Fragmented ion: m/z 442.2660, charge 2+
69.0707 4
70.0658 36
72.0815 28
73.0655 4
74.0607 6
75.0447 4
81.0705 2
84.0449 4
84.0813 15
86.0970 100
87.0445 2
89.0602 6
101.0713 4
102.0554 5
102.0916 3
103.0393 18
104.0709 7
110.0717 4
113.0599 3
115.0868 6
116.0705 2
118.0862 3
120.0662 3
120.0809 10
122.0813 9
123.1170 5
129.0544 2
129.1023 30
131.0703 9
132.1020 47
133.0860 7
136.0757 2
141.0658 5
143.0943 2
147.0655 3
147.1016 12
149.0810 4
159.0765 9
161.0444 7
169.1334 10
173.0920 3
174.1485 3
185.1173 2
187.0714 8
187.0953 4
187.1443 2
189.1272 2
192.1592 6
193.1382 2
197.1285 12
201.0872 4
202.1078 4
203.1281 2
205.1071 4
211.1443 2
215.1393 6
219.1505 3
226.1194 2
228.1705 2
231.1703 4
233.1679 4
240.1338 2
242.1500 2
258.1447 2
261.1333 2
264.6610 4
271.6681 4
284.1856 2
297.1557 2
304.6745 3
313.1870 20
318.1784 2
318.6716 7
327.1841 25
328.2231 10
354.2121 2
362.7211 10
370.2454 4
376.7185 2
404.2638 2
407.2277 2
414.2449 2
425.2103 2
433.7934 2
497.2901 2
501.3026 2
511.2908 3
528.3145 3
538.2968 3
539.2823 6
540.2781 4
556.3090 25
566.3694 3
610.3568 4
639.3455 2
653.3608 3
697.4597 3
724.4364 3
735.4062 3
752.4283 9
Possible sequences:
1. GEKQLPVL (prob. 80%)
Explained peaks: 70.0658 (P immonium), 72.0815 (V immonium), 84.0449 (E-H2O immonium), 84.0813 (K-NH3 immonium), 86.0970 (L/I immonium), 101.0713 (Q immonium), 102.0554 (E immonium), 132.1020 (y1), 159.0765 (a2), 169.1334 (int(PV-CO)), 187.0714 (b2), 197.1285 (int(PV)), 211.1443 (int(LP)), 231.1703 (y2), 240.1338 (int(EK-H2O)), 242.1500 (int(QL)), 258.1447 (int(EK)), 297.1557 (b3-H2O), 318.1784 (b6-H2O++), 318.6716 (b6-NH3++), 327.1841 (b6++), 328.2231 (y3), 370.2454 (int(KQL)), 376.7185 (b7++), 425.2103 (b4-H2O), 528.3145 (a5), 538.2968 (b5-H2O), 539.2823 (b5-NH3), 556.3090 (b5), 653.3608 (b6), 697.4597 (y6), 724.4364 (a7), 735.4062 (b7-NH3), 752.4283 (b7)

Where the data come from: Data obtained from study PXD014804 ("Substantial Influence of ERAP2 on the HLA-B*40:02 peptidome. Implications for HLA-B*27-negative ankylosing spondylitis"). Species: Homo sapiens. Conditions of this sample: strain: HMy2.C1R transfected with HLA-B*40:02; material: B lymphoblastoid cells; extract: HLA class I-bound peptides (W6/32 immunoaffinity, acid elution). The peptides were measured without protease digestion. Recorded with HCD fragmentation (instrument: Q Exactive).